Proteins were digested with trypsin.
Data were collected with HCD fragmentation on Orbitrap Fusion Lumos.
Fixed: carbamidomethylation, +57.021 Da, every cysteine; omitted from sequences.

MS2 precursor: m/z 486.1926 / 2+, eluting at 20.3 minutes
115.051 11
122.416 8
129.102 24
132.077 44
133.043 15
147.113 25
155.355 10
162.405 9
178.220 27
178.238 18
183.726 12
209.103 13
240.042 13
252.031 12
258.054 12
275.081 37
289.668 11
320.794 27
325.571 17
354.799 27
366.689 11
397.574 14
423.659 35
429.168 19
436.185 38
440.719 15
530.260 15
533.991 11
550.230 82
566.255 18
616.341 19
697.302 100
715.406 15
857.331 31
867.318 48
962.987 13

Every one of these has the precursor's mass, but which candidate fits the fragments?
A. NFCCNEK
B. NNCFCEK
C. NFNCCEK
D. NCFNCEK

D
Matched b and y ions: 4 for A, 4 for B, 4 for C and 7 for D.

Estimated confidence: confident, 99%
Fragment matches: 147.113 y1+ +K | 436.185 y3+ +CE | 550.230 y4+ +N | 697.302 y5+ +F | 857.331 y6+ +C | 429.168 y6++ | 275.081 b2+ +NC | 129.102 y1-H2O+ | 258.054 b2-NH3+ | 133.043 imm. C(cam)